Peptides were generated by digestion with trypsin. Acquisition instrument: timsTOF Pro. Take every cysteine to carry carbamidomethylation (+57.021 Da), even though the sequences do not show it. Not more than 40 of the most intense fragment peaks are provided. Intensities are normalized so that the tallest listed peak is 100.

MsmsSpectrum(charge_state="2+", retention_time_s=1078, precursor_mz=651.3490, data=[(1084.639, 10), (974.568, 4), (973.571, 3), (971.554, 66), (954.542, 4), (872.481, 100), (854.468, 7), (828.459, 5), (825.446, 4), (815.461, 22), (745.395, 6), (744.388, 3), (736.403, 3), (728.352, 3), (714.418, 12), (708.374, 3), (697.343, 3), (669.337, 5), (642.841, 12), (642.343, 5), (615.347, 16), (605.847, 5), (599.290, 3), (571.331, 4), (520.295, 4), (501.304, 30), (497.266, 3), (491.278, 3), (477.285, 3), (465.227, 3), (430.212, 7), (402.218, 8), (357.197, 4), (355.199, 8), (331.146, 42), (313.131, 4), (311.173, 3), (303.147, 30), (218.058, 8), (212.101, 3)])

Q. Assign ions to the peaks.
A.
| m/z | ion |
|---|---|
| 501.304 | y4 |
| 615.347 | y5 |
| 714.418 | y6 |
| 815.461 | y7 |
| 872.481 | y8 |
| 971.554 | y9 |
| 1084.639 | y10 |
| 571.331 | y11^2 |
| 218.058 | b2 |
| 331.146 | b3 |
| 430.212 | b4 |
| 854.468 | y8-H2O |
| 954.542 | y9-NH3 |
| 313.131 | b3-H2O |
| 669.337 | b7-H2O |
| 303.147 | a3 |
| 402.218 | a4 |
| 642.343 | parent-H2O^2 |
| 642.841 | parent-NH3^2 |
| 212.101 | NP internal |
| 311.173 | VNP internal |
| 355.199 | PEK internal |

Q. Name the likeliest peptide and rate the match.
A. CGIVGTVNPEKK
Chance of being right: 0.99

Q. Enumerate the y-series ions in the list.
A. y4, y5, y6, y7, y8, y9, y10 and y11.

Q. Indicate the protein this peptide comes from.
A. Superoxide dismutase [Cu-Zn] (OXD698_LOCUS3272, A0A818JKV8, Adineta steineri), residues 178 to 189; number of other genes with the same peptide: 4.

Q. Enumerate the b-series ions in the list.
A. b2, b3 and b4.